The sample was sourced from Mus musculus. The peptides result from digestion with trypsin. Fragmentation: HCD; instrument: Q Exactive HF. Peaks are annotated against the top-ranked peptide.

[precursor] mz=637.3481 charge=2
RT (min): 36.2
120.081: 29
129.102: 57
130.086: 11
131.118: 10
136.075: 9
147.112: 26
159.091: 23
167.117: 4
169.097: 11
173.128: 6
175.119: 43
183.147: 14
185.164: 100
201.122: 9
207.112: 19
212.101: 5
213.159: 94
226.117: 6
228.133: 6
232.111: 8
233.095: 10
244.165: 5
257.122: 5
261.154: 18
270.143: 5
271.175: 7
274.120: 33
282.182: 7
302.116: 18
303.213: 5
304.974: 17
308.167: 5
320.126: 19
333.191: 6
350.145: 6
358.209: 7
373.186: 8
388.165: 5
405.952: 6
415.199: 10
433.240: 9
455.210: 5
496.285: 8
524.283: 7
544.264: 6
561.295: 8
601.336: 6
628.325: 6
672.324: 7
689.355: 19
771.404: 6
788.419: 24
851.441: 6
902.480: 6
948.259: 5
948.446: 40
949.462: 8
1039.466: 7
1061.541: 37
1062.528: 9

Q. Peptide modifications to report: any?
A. Yes. Mods: carbamidomethylation on C4.

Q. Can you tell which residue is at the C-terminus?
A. Lysine [K].

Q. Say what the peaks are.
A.
y1 +K 147.112
y2 +N 261.154
y4 +TA 433.240
y5 +Q 561.295
y6 +Q 689.355
y7 +V 788.419
y8 +C[Carbamidomethyl] 948.446
y9 +I 1061.541
b2 +IV 213.159
y1-H2O 129.102
y1-NH3 130.086
y5-NH3 544.264
y6-NH3 672.324
y7-NH3 771.404
a2 185.164
internal VQ 228.133
internal QQ 257.122
internal IC[Carbamidomethyl] 274.120
internal VIC[Carbamidomethyl] 373.186
internal C[Carbamidomethyl]VQ 388.165

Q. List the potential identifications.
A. IVIC[Carbamidomethyl]VQQTANK
Probability correct: 99%
Close rivals: nothing close

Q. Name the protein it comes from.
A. Rab GTPase-activating protein 1 (Rabgap1, A2AWA9), residues 324 to 334.